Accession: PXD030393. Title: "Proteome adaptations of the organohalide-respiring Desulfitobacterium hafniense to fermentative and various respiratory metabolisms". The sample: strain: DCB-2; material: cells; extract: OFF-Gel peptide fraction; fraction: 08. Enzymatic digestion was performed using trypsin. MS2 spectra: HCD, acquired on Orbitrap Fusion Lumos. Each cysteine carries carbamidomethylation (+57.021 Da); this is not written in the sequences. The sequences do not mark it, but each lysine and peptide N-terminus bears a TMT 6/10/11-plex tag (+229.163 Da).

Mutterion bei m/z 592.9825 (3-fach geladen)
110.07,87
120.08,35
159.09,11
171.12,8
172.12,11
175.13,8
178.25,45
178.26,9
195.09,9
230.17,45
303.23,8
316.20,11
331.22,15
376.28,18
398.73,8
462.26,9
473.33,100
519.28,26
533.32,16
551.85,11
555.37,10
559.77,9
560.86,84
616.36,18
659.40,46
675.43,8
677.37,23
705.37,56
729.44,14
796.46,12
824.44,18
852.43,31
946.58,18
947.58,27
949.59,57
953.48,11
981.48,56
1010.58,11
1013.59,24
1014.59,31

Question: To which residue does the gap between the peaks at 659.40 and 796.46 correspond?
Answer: Subtraction gives 137.06, which matches the residue mass of histidine (H) (137.06).

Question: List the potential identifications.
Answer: TMGWFEHGEPK (confidence 99%)

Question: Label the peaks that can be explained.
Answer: imm H (110.07) | imm F (120.08) | imm W (159.09) | int(HG) (195.09) | whole tag (230.17) | a1 (303.23) | b1 (331.22) | y1 (376.28) | y5^2+ (398.73) | b2 (462.26) | y2 (473.33) | b3 (519.28) | b7^2+ (559.77) | y4 (659.40) | a4 (677.37) | b4 (705.37) | y5 (796.46) | a5 (824.44) | b5 (852.43) | a6 (953.48) | b6 (981.48)

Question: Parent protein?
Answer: Uroporphyrinogen decarboxylase (URO-D) domain-containing protein (Dhaf_0721, B8FVZ9), residues 302 to 312.

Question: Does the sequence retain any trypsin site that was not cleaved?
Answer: Zero missed sites.

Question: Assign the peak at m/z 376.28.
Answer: m/z: 376.28 | Ion: y1 | Description: the last residue (K), charge 1+